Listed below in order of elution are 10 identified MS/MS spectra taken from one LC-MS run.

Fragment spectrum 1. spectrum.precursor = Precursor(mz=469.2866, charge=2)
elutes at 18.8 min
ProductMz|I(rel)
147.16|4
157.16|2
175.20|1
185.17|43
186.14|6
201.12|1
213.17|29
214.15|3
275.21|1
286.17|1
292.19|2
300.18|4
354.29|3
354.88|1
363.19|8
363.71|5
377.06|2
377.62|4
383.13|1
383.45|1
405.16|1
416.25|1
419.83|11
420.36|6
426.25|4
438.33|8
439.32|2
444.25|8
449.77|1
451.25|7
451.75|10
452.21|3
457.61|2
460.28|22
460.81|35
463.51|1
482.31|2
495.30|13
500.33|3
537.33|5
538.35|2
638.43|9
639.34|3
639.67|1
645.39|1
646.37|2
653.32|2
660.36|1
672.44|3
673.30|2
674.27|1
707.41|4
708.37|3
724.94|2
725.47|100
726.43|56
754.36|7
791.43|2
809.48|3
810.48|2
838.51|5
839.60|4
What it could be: {"VLSTVYKK": "firm, 99%"}
Mods: none
Backbone bonds with an ion: 6 of 7
Precursor neutral mass: 936.559 Da
Peak assignments:
725.47	y6
726.43	y6 13C
185.17	a2
213.17	b2
460.28	precursor-H2O 2+
419.83	y7 2+
638.43	y5
438.33	y3
363.19	y6 2+
838.51	y7
537.33	y4
300.18	b3
147.16	y1
707.41	y6-H2O
639.34	y5 13C
500.33	b5
439.32	y3 13C
791.43	b7
538.35	y4 13C

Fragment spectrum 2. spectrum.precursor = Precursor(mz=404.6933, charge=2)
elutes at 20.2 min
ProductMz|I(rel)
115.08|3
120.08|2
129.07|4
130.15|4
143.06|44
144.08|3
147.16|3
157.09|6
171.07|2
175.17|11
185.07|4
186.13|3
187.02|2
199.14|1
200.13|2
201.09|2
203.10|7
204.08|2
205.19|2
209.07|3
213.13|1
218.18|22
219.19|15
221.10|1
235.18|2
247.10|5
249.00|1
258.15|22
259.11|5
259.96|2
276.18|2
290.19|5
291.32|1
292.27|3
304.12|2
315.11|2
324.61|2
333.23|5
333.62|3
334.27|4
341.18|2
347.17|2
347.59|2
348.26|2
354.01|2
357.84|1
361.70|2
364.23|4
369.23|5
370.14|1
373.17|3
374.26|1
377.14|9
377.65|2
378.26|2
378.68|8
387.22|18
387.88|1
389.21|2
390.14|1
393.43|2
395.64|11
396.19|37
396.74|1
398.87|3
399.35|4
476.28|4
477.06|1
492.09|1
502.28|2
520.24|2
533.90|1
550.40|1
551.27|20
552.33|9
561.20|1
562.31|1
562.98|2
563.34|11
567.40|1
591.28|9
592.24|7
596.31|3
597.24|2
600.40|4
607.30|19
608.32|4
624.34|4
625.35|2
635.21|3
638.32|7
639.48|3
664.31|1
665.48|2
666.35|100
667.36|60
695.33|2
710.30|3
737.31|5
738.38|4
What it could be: {"AADFADAK": "firm, 99%"}
Mods: none
Backbone bonds with an ion: 6 of 7
Precursor neutral mass: 807.372 Da
Peak assignments:
666.35	y6
143.06	b2
396.19	precursor-H2O 2+
218.18	y2
258.15	b3
551.27	y5
387.22	b4-H2O or y4-NH3
552.33	y5 13C
591.28	b6
333.23	y3
737.31	y7
130.15	y1-NH3
476.28	b5
147.16	y1
115.08	a2
200.13	y2-H2O
120.08	imm. F

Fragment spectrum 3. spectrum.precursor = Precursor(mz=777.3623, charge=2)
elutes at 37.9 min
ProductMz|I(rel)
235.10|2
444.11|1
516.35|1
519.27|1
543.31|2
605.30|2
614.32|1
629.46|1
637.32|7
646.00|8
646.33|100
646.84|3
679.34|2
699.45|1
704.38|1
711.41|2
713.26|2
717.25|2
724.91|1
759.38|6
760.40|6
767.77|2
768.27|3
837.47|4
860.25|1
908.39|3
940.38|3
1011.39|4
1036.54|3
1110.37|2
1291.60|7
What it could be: {"VYPGTQASAC[+57.0215]GEVSK": "good, 90%"}
Mods: carbamidomethylation on C10
Backbone bonds with an ion: 6 of 14
Precursor neutral mass: 1552.710 Da
Peak assignments:
646.33	b6
646.00	y13 2+
1291.60	y13
637.32	y13-H2O 2+
837.47	y8
908.39	y9
768.27	precursor-H2O 2+
1036.54	y10
235.10	a2
679.34	y6
519.27	y5

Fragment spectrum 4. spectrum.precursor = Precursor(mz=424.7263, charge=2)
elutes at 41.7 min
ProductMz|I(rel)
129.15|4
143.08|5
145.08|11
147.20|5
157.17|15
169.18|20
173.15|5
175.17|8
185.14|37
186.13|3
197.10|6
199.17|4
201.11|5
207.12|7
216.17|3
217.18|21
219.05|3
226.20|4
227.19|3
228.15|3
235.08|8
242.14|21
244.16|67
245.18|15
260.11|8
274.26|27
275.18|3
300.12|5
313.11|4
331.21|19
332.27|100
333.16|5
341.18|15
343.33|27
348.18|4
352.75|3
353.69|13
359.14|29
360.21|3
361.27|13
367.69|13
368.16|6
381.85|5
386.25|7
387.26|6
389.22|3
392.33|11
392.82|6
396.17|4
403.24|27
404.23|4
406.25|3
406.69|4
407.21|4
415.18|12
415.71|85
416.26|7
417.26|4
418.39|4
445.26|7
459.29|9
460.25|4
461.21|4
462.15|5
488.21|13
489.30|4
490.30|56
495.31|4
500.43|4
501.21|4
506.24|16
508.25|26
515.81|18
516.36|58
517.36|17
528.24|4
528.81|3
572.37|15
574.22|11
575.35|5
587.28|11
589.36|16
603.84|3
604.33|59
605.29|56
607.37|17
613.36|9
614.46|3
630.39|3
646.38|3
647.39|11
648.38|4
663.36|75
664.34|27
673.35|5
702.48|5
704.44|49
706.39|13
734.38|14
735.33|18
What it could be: {"GSDVFVPK": "firm, 99%"}
Mods: none
Backbone bonds with an ion: 6 of 7
Precursor neutral mass: 847.438 Da
Peak assignments:
415.71	precursor-H2O 2+
244.16	y2
490.30	y4
704.44	y6
359.14	b4
343.33	y3
242.14	b3-H2O
589.36	y5
506.24	b5
572.37	y5-NH3
341.18	b4-H2O
488.21	b5-H2O
587.28	b6-H2O
145.08	b2
260.11	b3
147.20	y1
489.30	b5-H2O 13C
360.21	b4 13C

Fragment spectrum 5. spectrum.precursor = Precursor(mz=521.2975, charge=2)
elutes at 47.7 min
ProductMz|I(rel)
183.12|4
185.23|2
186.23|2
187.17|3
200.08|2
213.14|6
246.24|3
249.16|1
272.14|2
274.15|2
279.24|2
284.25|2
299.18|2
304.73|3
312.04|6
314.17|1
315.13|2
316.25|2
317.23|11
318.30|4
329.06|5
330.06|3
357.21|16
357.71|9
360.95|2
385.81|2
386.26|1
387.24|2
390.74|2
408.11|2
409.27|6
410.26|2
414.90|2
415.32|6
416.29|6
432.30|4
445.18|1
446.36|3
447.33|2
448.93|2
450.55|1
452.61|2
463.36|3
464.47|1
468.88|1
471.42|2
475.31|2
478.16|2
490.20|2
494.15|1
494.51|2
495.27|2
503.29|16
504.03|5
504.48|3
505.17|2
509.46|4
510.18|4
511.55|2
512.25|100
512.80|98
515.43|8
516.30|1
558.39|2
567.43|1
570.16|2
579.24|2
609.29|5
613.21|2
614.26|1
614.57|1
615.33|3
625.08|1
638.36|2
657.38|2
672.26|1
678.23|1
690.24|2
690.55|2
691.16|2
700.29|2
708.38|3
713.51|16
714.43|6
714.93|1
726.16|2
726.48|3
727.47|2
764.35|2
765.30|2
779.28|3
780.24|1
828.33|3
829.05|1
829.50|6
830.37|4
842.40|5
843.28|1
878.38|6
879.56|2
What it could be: {"QAEPLSVAVK": "firm, 99%"}
Mods: none
Backbone bonds with an ion: 6 of 9
Precursor neutral mass: 1040.580 Da
Peak assignments:
512.25	precursor-H2O 2+
357.21	y7 2+
503.29	y5
713.51	y7
317.23	y3
409.27	b4-NH3
416.29	y4
714.43	y7 13C
312.04	b3-NH3
878.38	b9-NH3
329.06	b3
842.40	y8
609.29	b6-NH3
183.12	b2-NH3
246.24	y2
708.38	b7-NH3
879.56	b9-NH3 13C
410.26	b4-NH3 13C
843.28	y8 13C

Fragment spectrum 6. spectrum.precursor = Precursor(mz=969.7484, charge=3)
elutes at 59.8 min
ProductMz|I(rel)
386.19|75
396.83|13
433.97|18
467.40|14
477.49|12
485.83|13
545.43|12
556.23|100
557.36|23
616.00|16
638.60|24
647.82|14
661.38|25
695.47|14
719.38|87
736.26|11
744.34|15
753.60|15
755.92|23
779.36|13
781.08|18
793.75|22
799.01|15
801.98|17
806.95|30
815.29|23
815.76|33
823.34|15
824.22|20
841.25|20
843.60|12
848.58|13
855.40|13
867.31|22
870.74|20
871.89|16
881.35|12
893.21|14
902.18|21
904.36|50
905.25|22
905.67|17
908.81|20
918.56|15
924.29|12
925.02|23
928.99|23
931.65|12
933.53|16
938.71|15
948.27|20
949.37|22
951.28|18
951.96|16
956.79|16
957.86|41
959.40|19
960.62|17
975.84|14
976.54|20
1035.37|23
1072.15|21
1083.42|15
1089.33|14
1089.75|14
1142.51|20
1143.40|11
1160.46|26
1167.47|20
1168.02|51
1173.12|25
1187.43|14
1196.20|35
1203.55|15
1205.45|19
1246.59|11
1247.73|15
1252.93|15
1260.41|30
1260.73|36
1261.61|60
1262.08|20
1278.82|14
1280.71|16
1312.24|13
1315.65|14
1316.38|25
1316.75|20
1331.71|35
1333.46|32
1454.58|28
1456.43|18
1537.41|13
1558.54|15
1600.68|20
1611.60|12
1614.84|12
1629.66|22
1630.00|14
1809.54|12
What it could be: {"EFGNDGMSHGGATNNSAGGGNAGQYGLGPGR": "firm, 99%"}
Mods: none
Backbone bonds with an ion: 14 of 30
Precursor neutral mass: 2906.223 Da
Peak assignments:
556.23	y6
719.38	y7
386.19	y4
1261.61	b27 2+ or b13
904.36	y9
957.86	b21-H2O 2+ or y22-H2O 2+
1260.73	y14
1196.20	b26-H2O 2+
1331.71	y15
1160.46	b12
1316.38	y29 2+
1173.12	y26 2+
557.36	y6 13C
1035.37	y23 2+
905.25	y9 13C
824.22	y18 2+ or b17 2+
1142.51	b12-H2O
938.71	y21 2+
1203.55	y13
1089.33	b11
881.35	b19 2+
545.43	b11 2+ or y11 2+
1143.40	b12-H2O 13C

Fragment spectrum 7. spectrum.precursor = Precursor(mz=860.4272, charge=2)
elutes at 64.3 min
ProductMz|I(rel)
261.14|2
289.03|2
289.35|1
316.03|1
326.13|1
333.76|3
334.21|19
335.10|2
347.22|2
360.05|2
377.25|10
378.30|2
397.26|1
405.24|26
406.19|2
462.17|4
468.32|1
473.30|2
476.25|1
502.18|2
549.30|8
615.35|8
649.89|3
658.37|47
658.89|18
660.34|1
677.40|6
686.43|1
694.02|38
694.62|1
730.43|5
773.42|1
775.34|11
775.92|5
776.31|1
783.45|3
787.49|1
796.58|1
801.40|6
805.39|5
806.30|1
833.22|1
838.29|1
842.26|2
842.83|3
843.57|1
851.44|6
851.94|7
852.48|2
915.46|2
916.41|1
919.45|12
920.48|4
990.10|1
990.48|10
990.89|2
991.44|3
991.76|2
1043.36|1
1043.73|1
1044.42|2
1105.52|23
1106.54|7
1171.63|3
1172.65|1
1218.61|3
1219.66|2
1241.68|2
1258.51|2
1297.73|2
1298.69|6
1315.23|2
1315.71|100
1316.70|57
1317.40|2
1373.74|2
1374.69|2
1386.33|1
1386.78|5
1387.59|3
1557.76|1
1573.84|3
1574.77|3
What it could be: {"GLYAPIDANQQSDTVK": "firm, 99%"}
Mods: none
Backbone bonds with an ion: 13 of 15
Precursor neutral mass: 1718.840 Da
Peak assignments:
1315.71	y12
1316.70	y12 13C
658.37	y12 2+
694.02	y13 2+
405.24	b4
1105.52	y10
334.21	b3
919.45	y8
775.34	y14 2+
990.48	y9
377.25	a4
615.35	b6
549.30	y5
1106.54	y10 13C
1298.69	y12-NH3
851.44	precursor-H2O 2+
801.40	b8
677.40	y6
1386.78	y13
805.39	y7
730.43	b7
920.48	y8 13C
462.17	y4
1171.63	b11
1387.59	y13 13C
1574.77	b15 13C
783.45	b8-H2O
1573.84	b15
1218.61	y11
502.18	b5
347.22	y3
406.19	b4 13C
1297.73	y12-H2O
1219.66	y11 13C
915.46	b9
1172.65	b11 13C
806.30	y7 13C
916.41	b9 13C

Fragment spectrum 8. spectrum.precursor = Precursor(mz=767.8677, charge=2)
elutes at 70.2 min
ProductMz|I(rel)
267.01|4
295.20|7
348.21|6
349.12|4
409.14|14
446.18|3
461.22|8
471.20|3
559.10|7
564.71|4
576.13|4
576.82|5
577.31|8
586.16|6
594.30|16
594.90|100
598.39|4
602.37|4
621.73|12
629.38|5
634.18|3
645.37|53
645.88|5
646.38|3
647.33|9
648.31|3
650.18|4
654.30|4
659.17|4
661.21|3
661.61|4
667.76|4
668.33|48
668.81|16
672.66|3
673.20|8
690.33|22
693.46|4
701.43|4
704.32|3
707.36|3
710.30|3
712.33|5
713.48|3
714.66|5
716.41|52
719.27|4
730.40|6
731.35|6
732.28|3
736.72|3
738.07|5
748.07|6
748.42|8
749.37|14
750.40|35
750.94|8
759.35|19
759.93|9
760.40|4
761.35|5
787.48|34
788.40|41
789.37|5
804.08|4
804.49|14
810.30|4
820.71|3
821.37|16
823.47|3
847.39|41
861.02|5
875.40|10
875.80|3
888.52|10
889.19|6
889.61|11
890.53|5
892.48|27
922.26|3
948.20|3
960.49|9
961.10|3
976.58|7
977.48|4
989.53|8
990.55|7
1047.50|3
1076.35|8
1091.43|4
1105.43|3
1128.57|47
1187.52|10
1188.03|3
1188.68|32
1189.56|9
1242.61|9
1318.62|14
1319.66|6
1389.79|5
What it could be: {"AEFPTTTPDETLGR": "good, 90%"}
Mods: none
Backbone bonds with an ion: 7 of 13
Precursor neutral mass: 1533.721 Da
Peak assignments:
787.48	y7
690.33	y6
594.30	y11 2+
1187.52	y11
888.52	y8
960.49	b9
647.33	b6
673.20	y6-NH3
748.42	b7
989.53	y9
348.21	b3
730.40	b7-H2O
629.38	b6-H2O
446.18	y4
648.31	b6 13C

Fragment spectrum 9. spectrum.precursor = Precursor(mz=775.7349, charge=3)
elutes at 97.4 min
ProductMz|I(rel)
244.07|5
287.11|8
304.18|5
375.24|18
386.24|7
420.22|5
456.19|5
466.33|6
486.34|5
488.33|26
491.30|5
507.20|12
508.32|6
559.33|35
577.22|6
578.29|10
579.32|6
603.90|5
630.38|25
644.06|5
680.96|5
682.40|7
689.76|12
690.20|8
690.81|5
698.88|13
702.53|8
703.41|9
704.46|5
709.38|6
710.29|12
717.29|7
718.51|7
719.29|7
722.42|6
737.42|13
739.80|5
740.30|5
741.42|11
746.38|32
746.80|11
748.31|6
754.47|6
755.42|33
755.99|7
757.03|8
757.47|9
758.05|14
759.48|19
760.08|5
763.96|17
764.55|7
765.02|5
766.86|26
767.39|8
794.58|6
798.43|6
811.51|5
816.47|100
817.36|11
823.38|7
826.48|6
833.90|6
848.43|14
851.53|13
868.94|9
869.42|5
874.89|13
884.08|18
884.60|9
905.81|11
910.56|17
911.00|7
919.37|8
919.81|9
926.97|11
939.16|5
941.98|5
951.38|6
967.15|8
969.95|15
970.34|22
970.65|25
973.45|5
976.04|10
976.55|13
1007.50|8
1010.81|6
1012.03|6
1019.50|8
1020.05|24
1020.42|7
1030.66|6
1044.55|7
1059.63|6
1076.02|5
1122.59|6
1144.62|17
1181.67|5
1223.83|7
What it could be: {"LESIQSATHTINTLGEAAIAER": "firm, 99%"}
Mods: none
Backbone bonds with an ion: 11 of 21
Precursor neutral mass: 2324.183 Da
Peak assignments:
816.47	y8
559.33	y5
755.42	b14 2+
746.38	b14-H2O 2+
488.33	y4
630.38	y6
759.48	y7
884.08	b17 2+
375.24	y3
1144.62	y11
910.56	b18-H2O 2+
848.43	b16 2+
698.88	b13 2+
741.42	y7-H2O
817.36	y8 13C
976.04	b19 2+
919.81	b18 2+
868.94	y17-H2O 2+
798.43	y8-H2O
1030.66	y10
1181.67	b11
941.98	y18 2+
304.18	y2

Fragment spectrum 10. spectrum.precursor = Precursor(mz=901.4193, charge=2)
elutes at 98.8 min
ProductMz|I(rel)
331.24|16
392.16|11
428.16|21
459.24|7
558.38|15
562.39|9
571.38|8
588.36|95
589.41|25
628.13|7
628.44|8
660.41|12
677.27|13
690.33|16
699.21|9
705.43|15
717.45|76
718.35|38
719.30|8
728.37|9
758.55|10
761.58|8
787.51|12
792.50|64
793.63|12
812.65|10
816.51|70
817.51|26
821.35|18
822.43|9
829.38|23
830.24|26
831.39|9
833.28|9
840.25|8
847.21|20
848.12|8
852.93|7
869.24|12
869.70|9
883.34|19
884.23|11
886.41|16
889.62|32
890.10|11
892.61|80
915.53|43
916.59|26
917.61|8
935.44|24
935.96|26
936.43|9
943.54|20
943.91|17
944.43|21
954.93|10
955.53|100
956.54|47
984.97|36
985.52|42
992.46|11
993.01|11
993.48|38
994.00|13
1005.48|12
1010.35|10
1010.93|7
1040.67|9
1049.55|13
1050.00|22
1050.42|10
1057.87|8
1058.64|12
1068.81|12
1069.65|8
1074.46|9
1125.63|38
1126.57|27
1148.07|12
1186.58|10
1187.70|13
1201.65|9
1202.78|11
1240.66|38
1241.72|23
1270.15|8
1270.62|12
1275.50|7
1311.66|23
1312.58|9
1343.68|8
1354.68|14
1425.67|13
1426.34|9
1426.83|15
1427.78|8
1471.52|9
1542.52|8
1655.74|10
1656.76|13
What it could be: {"GNGFDADGLYSM[+15.9949]VQALK": "firm, 99%"}
Mods: oxidation on M12
Backbone bonds with an ion: 13 of 16
Precursor neutral mass: 1800.824 Da
Peak assignments:
955.53	y8
892.61	precursor-H2O 2+
792.50	y7
956.54	y8 13C
1125.63	y10
1240.66	y11
1126.57	y10 13C
829.38	b9-H2O
1241.72	y11 13C
1311.66	y12
331.24	y3
705.43	y6
558.38	y5
1426.83	y13
677.27	b7
787.51	y14 2+
793.63	y7 13C
992.46	b10-H2O
1010.35	b10
1655.74	b16
1471.52	b14
1312.58	y12 13C
562.39	b6
1427.78	y13 13C
1542.52	b15
1343.68	b13
459.24	y4

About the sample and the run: Derived from Prymnesium parvum. Sample conditions: strain: 12B1; material: lyophilized cell pellet; extract: tryptic peptides (urea/SDS lysate). enzyme=trypsin. The peptide ions were fragmented by CID; the mass spectrometer was Orbitrap Fusion. MS2 resolution: low (0.5 m/z tolerance).